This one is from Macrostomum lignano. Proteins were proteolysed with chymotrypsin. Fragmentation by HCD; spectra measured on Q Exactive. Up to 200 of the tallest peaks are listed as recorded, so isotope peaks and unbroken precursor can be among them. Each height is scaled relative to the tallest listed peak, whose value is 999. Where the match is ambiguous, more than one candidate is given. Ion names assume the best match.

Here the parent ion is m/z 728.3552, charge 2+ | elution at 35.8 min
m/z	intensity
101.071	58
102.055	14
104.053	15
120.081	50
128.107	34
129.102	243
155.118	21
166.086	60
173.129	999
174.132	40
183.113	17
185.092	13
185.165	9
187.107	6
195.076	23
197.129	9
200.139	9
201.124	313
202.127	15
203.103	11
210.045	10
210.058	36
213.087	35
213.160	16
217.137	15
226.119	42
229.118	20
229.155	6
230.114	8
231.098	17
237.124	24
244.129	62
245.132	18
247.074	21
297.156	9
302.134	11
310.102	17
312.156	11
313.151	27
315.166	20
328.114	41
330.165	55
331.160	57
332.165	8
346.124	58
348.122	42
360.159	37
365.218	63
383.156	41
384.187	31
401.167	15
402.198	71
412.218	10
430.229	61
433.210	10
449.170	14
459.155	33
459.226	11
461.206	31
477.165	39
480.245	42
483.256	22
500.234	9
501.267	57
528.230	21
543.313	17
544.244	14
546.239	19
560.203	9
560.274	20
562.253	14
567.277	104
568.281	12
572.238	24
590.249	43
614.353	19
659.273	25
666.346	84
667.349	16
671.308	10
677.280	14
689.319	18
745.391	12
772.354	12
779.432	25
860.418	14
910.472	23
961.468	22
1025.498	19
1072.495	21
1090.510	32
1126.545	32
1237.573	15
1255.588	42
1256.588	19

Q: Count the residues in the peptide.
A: It has 13 residues.

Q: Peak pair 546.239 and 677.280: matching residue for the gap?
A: The interval measures 131.041 and matches methionine (M), residue mass 131.040.

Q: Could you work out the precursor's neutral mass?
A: That works out to 1454.696 Da: (m/z − 1.00728) × 2.

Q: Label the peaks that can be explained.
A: 102.055 [E immonium], 104.053 [M immonium], 120.081 [F immonium], 166.086 [y1], 173.129 [a2], 174.132 [a2 iso1], 183.113 [b2-H2O], 185.165 [internal IV-CO], 187.107 [internal VS], 200.139 [internal KA], 201.124 [b2], 202.127 [b2 iso1], 203.103 [internal ET-CO], 213.087 [internal ET-H2O], 213.160 [internal IV], 217.137 [internal MI-CO], 229.118 [internal VE], 231.098 [internal ET], 237.124 [y2], 244.129 [internal DK], 245.132 [internal MI], 247.074 [internal DM], 302.134 [internal VSD], 312.156 [b3-H2O], 313.151 [internal SDK-H2O], 315.166 [internal DKA], 328.114 [internal ETD-H2O], 330.165 [b3], 331.160 [internal SDK], 332.165 [internal SDK iso1], 346.124 [internal ETD], 348.122 [internal TDM], 360.159 [internal DMI], 365.218 [y3], 402.198 [internal SDKA], 430.229 [internal VSDK], 459.226 [internal DMIV], 461.206 [internal TDMI], 477.165 [internal ETDM], 480.245 [y4], 528.230 [b5-H2O], 546.239 [b5], 567.277 [y5], 568.281 [y5 iso1], 659.273 [b6-H2O], 666.346 [y6], 667.349 [y6 iso1], 677.280 [b6], 772.354 [b7-H2O], 779.432 [y7], 910.472 [y8], 1025.498 [y9], 1126.545 [y10], 1237.573 [y11-H2O], 1255.588 [y11], 1256.588 [y11 iso1]

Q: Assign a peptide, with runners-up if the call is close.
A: {"TVETDMIVSDKAF": "99%"}

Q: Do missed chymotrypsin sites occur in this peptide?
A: No site was missed.

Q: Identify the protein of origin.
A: VWFD domain-containing protein (A0A1I8H5S9), residues 1127 to 1139 (not unique: other genes encoding it, 3).

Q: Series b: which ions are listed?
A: b2, b3, b5 and b6.

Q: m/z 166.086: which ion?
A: The peak at m/z 166.086 comes from y1, that is, the last residue (F), charge 1+.